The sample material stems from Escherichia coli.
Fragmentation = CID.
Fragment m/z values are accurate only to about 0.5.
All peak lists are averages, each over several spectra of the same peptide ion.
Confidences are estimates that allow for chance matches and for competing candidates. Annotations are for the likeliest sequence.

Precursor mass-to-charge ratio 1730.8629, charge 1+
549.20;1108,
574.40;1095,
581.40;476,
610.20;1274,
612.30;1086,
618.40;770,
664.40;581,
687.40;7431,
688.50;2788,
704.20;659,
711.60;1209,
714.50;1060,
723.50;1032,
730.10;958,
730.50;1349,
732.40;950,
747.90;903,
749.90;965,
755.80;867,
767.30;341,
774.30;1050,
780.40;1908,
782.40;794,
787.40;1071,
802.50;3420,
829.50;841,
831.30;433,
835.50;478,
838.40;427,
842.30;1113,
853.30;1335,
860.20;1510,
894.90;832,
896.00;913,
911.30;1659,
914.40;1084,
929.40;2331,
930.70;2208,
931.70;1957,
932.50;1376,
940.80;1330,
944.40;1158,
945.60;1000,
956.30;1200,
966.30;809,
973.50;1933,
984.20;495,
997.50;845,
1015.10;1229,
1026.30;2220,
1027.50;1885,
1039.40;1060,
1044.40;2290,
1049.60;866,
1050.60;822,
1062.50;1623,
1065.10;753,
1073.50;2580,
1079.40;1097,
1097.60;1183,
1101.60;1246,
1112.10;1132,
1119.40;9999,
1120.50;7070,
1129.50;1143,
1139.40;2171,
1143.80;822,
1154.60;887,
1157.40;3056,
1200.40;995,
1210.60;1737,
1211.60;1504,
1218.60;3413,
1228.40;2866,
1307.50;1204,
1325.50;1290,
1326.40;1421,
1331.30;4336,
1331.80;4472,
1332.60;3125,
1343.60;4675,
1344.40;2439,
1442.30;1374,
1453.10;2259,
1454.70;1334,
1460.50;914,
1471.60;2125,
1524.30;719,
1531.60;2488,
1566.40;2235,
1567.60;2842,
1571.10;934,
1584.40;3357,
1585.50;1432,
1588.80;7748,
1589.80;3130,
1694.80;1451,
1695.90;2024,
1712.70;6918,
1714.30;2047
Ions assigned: 574.40 [y5] | 687.40 [y6 +L] | 802.50 [y7 +D] | 1062.50 [y9 +ME] | 1119.40 [y10 +G] | 1218.60 [y11 +V] | 1331.80 [y12 +L] | 1531.60 [y14 +AE] | 1588.80 [y15 +G] | 612.30 [b7] | 929.40 [b10 +GME] | 1157.40 [b12 +DL] | 1228.40 [b13 +A] | 1343.60 [b14 +D] | 1471.60 [b15 +Q] | 782.40 [b9-H2O] | 911.30 [b10-H2O] | 1026.30 [b11-H2O] | 1139.40 [b12-H2O] | 1210.60 [b13-H2O] | 1325.50 [b14-H2O] | 1129.50 [a12] | 1044.40 [b11 or y9-H2O] | 1712.70 [precursor-H2O] | 688.50 [y6 isotope] | 1120.50 [y10 isotope] | 1211.60 [b13-H2O isotope] | 1344.40 [b14 isotope] | 1589.80 [y15 isotope]
Possible sequences: {"AAGAELVGMEDLADQIK": "near certain, 99%"}
Bond coverage: 12 of 16 | Protein's organism: Escherichia coli | Order taken from the database: A4-E5, M9-E10, I16-K17